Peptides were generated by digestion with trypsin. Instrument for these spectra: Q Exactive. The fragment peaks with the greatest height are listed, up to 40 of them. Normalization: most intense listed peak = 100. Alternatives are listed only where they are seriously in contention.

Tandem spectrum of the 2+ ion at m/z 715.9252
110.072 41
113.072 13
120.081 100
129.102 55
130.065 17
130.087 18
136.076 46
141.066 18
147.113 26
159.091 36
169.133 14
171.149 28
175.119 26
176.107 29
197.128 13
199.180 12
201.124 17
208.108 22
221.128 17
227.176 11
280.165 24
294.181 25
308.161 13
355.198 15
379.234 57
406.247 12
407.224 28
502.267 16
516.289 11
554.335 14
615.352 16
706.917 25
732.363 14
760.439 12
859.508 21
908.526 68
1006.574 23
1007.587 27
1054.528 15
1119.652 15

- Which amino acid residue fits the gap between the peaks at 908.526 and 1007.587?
  Gap: 99.061 | Match: valine (V) | Residue mass: 99.068

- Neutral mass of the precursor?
  1429.836 Da, found by subtracting 1.00728 from the m/z and multiplying the difference by 2.

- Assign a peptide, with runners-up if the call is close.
  1) QPVVVPTGVFIFK (prob. 0.99)

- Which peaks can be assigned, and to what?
  immonium F 120.08, y1-H2O 129.10, y1-NH3 130.09, y1 147.11, int. PV-CO 169.13, int. PV 197.13, b2-H2O 208.11, y2 294.18, b3-NH3 308.16, int. VPTG 355.20, y7++ 406.25, b4-NH3 407.22, int. PTGVF 502.27, y4 554.34, int. PTGVFI 615.35, parent-H2O++ 706.92, b8-H2O 760.44, b9-H2O 859.51, y8 908.53, b10-H2O 1006.57, y9 1007.59, b11-H2O 1119.65

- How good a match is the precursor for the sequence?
  The m/z calculates to 715.9239, so the error is +1.8 ppm.

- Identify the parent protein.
  Enoyl-[acyl-carrier-protein] reductase, mitochondrial (DPMN_128372, A0A9D4H3S2), residues 287 to 299.